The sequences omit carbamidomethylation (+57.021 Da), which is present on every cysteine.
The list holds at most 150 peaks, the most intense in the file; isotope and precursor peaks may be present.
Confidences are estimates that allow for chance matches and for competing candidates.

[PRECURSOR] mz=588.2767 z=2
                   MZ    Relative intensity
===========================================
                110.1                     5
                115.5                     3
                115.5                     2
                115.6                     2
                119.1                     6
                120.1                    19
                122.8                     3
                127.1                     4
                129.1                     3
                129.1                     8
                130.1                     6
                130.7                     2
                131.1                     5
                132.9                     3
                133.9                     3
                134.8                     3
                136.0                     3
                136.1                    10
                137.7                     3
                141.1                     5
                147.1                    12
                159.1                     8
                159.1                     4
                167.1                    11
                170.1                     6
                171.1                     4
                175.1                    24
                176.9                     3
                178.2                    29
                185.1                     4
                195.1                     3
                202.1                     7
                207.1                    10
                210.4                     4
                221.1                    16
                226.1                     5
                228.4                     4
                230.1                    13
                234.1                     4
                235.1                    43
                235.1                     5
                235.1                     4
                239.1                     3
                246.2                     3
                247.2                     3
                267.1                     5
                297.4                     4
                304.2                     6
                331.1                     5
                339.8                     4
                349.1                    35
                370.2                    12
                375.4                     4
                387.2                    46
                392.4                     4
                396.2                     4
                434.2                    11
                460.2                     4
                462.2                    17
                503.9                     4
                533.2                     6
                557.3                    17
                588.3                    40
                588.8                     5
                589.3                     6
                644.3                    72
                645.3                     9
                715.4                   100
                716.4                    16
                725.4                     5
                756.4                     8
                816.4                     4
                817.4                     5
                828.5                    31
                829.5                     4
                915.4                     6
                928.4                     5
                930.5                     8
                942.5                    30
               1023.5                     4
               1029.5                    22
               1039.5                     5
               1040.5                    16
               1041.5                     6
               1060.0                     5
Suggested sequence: M[Oxidation]ISLGGS[Phospho]SLSK (confidence 75%) or M[Oxidation]ISLGGSS[Phospho]LSK (confidence 15%) or M[Oxidation]ISLGGSSLS[Phospho]K (confidence 5%)
The site of the modification is ambiguous.
Measured neutral mass: 1174.539 Da
Ion assignments for the leading candidate:
120.1: a1
129.1: y1-H2O
147.1: y1
434.2: y4
557.3: b6-H2O
644.3: b7-H3PO4
645.3: b7-H3PO4 isotope
715.4: y7
716.4: y7 isotope
828.5: y8
915.4: y9
930.5: y10-H3PO4
942.5: b9
1029.5: b10

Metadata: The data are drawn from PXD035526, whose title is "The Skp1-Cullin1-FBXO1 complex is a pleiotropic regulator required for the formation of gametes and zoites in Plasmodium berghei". Origin (species): Plasmodium berghei anka. Sample details: strain: ANKA; extract: anti-HA co-immunoprecipitation. Low-resolution MS/MS; allow 0.5 m/z on fragment masses.